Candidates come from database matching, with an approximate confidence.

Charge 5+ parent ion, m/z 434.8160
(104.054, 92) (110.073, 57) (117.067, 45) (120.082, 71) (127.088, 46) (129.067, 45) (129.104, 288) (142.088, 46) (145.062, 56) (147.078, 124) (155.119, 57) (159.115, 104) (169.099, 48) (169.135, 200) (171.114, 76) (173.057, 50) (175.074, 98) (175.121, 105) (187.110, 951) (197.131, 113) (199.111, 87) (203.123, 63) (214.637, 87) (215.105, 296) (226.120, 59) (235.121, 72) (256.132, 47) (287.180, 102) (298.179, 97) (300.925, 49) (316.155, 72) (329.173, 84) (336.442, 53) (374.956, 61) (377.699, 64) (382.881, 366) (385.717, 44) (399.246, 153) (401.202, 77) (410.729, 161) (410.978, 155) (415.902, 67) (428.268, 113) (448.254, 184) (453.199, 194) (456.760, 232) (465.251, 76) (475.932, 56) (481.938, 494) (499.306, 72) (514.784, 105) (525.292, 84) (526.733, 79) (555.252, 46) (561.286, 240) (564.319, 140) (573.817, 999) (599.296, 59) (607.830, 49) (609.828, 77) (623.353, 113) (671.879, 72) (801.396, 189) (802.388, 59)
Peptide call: GSVMNPNDHPHGGGEGKAPVGR
Confidence: probable, 85%
Other candidates: none close
Chemical formula: C89H140N32O30S
Theoretical neutral mass: 2169.0134 Da
Precursor error: +13.9 ppm
Share of listed intensity explained: 14%
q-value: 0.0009
Taxon: Leuconostoc gelidum
Observed mass: 2169.044 Da
Stretches of unproven order: G1-S2, V3-M4, P6-H9, P10-G14, E15-K17, P19-G21
Peak identities:
imm(M) 104.054
imm(H) 110.073
a2+ 117.067
b2+ 145.062
y1+ 175.121
y4++ 214.637
b3-H2O+ 226.120
y4+ 428.268
b14+++ 453.199
y5+ 499.306
y17+++ 561.286
y18+++ 599.296
y13++ 609.828

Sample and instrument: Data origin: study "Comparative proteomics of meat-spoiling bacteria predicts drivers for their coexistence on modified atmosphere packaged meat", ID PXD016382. Recorded for this sample: material: bacterial cells; medium: meat simulation medium; time: exponential growth phase. Protease used: trypsin. Fragmentation by HCD; spectra measured on Q Exactive HF-X.